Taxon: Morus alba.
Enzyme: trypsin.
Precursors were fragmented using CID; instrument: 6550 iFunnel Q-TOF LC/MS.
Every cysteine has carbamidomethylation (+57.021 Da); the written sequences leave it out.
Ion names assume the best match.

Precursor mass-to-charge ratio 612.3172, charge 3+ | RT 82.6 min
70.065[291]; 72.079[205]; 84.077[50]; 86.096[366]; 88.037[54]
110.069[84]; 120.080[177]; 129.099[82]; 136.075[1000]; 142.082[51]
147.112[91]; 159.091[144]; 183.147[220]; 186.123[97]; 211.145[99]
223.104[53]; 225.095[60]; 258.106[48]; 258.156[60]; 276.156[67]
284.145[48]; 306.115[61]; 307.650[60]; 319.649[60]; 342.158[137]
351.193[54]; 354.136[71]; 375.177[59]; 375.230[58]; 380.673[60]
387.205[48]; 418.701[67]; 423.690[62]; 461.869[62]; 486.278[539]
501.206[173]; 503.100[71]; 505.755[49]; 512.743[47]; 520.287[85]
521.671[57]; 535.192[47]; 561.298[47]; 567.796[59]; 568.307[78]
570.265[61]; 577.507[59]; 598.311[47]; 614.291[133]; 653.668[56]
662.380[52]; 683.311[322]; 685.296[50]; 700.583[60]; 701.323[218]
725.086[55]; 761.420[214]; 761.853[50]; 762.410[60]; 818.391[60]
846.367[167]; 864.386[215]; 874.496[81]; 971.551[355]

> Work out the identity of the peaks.
70.065 -> immonium P, 72.079 -> immonium V, 86.096 -> immonium L/I, 110.069 -> immonium H, 120.080 -> immonium F, 136.075 -> immonium Y, 147.112 -> y1+, 159.091 -> immonium W, 183.147 -> internal PI-CO, 211.145 -> internal PI, 225.095 -> b2+, 276.156 -> y2+, 307.650 -> b5++, 342.158 -> b6-H2O++, 354.136 -> b3+, 423.690 -> b7-H2O++, 486.278 -> y8++, 501.206 -> b4+, 561.298 -> y4+, 614.291 -> b5+, 683.311 -> b6-H2O+, 701.323 -> b6+, 761.420 -> y6+, 846.367 -> b7-H2O+, 864.386 -> b7+, 874.496 -> y7+, 971.551 -> y8+

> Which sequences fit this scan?
HSEFISYPISLWVEK
Conf.: 0.99

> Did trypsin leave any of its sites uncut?
It has none.

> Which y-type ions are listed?
y1, y2, y4, y6, y7 and y8.

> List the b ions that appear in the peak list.
b2, b3, b4, b5, b6 and b7.

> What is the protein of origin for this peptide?
Heat shock cognate protein 80 (L484_020213, W9RXY8, Morus notabilis), residues 198 to 212.